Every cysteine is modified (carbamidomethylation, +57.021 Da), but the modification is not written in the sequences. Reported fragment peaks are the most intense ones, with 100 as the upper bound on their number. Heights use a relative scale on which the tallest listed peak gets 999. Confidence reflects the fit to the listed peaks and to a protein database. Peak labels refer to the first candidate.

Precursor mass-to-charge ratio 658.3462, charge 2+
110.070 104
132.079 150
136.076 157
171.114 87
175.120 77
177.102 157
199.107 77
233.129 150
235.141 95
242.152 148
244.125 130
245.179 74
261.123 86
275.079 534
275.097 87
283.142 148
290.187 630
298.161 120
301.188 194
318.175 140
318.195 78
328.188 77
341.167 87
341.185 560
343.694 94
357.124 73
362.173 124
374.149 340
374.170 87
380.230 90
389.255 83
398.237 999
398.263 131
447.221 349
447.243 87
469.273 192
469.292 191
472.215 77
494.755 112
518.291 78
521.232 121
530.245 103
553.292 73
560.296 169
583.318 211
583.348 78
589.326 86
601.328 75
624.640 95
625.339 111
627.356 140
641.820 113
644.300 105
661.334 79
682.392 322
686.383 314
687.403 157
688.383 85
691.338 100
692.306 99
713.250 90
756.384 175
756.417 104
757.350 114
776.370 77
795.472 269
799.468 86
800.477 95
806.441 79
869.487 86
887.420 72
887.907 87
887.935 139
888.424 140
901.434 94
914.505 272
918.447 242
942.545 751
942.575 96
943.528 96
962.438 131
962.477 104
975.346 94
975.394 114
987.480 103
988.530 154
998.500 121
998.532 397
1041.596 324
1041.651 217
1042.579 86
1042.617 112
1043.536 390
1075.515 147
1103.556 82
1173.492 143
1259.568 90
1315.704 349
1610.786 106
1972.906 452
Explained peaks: {"y3 +PGK": 301.188, "y4 +P": 398.237, "y5 +A": 469.273, "y6 +N": 583.318, "y7 +V": 682.392, "y8 +L": 795.472, "y9 +F": 942.545, "y10 +V": 1041.596, "y11++ +C": 601.328, "b2 +NC": 275.079, "b3 +V": 374.149, "b8": 918.447, "y4-H2O": 380.230, "b3-NH3": 357.124, "b8-NH3": 901.434, "internal NAP": 283.142}
Peptide candidates:
1) NCVFLVNAPPGK (almost certain, 99%)
Modifications: only the fixed ones
Elemental formula: C59H94N16O16S
Calculated mass: 1314.6754 Da
Explained intensity: 29%
Cleavages seen: 9 of 11
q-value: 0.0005
Neutral mass: 1314.678 Da

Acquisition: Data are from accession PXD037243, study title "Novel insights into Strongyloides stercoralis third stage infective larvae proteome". The sample material stems from Strongyloides stercoralis. Conditions of this sample: material: infective third-stage larvae (iL3); time: 3 days agar plate culture; extract: RapiGest SF in TEAB lysate, tryptic digest. Digestion enzyme: trypsin. What were the spectra measured on? TripleTOF 5600.